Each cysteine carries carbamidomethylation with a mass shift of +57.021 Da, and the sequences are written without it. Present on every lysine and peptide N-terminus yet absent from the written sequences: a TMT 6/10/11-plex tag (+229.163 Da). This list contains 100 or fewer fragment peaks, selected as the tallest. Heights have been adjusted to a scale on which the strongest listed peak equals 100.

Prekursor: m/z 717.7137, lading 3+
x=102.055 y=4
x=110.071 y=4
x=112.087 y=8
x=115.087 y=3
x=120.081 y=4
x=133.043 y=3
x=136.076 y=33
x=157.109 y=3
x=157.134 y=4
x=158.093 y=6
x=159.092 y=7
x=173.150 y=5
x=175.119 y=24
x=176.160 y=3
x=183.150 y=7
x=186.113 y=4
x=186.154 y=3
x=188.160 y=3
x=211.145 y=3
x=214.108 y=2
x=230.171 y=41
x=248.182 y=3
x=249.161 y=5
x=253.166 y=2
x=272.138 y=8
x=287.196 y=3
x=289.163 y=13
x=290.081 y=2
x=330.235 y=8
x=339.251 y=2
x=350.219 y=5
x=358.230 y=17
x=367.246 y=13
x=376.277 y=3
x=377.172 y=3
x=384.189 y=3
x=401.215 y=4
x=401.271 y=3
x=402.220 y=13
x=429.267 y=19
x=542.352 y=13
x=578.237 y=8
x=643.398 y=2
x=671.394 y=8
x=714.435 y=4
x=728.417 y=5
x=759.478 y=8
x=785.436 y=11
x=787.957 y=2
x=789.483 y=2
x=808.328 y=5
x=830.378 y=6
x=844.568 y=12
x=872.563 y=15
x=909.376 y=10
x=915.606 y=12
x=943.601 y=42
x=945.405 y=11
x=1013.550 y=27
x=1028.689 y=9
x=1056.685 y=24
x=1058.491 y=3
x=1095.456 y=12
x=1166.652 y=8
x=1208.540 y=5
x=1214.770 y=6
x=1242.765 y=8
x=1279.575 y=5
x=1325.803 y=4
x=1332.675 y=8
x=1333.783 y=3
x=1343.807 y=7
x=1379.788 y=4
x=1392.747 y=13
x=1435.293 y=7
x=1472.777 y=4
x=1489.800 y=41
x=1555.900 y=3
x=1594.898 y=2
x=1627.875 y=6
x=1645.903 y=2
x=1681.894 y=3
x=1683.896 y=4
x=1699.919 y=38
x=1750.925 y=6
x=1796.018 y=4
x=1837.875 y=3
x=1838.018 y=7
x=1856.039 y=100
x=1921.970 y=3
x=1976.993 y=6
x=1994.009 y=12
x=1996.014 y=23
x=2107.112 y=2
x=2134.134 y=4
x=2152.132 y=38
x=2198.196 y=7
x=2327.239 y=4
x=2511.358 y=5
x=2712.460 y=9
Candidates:
1. GDKIAIWTTECENR: near certain, 99%
PTMs: only the fixed ones | Elemental formula: C87[13C]8H153N23[15N]2O29S | Theoretical neutral mass: 2150.1196 Da | Share of listed intensity explained: 34% | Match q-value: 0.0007 | Protein: Eukaryotic translation initiation factor 4E (EIF4E, P06730) | Residues: 160-173
Fragment annotation:
| m/z | ion |
|---|---|
| 102.055 | imm E |
| 112.087 | imm R-NH3 |
| 133.043 | imm C(cam) |
| 157.109 | y(1)-H2O |
| 158.093 | y(1)-NH3 |
| 159.092 | imm W |
| 175.119 | y(1) |
| 230.171 | tag ion |
| 272.138 | y(2)-NH3 |
| 287.196 | b(1) |
| 289.163 | y(2) |
| 402.220 | b(2) |
| 578.237 | y(4) |
| 759.478 | b(3) |
| 808.328 | y(6) |
| 844.568 | a(4) |
| 872.563 | b(4) |
| 909.376 | y(7) |
| 915.606 | a(5) |
| 943.601 | b(5) |
| 1028.689 | a(6) |
| 1056.685 | b(6) |
| 1095.456 | y(8) |
| 1208.540 | y(9) |
| 1214.770 | a(7) |
| 1242.765 | b(7) |
| 1279.575 | y(10) |
| 1325.803 | b(8)-H2O |
| 1343.807 | b(8) |
| 1555.900 | b(10)-H2O |

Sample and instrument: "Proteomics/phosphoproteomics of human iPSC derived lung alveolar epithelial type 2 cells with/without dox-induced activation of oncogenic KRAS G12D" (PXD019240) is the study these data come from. Sample origin: Homo sapiens. Sample details: strain: iPSC line with NKX2-1 GFP and SFTPC tdTomato reporters; material: iPSC-derived alveolar epithelial type 2 cells; genotype: doxycycline-inducible KRAS G12D in AAVS1; extract: whole proteome; tmt mix: doxycycline vs vehicle. Proteins were digested with trypsin. The spectra were recorded on Q Exactive HF-X. Fragments with a clear isotope pattern were recalculated as singly charged ions.